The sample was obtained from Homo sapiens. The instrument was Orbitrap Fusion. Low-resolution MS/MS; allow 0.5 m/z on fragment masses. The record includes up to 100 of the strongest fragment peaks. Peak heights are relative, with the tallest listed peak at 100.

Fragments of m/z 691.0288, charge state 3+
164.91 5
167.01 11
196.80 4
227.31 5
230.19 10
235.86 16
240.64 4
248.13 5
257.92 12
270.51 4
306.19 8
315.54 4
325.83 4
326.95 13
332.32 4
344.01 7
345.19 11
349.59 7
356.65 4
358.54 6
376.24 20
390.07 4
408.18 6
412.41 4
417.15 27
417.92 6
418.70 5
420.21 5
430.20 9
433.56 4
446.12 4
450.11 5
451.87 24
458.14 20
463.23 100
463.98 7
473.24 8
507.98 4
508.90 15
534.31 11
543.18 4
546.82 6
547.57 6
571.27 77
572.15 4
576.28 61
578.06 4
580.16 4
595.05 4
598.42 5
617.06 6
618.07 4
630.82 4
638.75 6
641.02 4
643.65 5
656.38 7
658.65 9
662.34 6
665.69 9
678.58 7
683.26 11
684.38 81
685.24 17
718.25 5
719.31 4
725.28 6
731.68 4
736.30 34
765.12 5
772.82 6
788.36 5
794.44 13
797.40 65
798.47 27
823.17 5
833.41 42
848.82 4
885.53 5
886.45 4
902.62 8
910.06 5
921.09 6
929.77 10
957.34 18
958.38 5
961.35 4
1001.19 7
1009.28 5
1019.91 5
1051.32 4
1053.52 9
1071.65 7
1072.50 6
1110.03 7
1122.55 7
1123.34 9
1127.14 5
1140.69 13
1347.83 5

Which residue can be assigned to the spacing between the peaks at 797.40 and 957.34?
Subtraction gives 159.94, which matches the residue mass of cysteine (C) with carbamidomethylation (160.03).

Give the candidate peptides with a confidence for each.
{"(tmt)-DLLLLC(cam)NS(ph)PC(cam)ISK(tmt)": 0.99}

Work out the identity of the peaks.
ion	m/z
b1	345.19
y1	376.24
y5^2+	417.15
a2	430.20
y6-98^2+	451.87
b2	458.14
y2	463.23
y7-98^2+	508.90
b3	571.27
b3 iso1	572.15
y3	576.28
parent-98^3+	658.65
b4	684.38
b4 iso1	685.24
y4	736.30
b5	797.40
b5 iso1	798.47
y5	833.41
b6	957.34
b6 iso1	958.38
b7-18	1053.52
b7	1071.65

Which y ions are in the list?
y1, y2, y3, y4 and y5.

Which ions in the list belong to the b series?
b1, b2, b3, b4, b5, b6 and b7.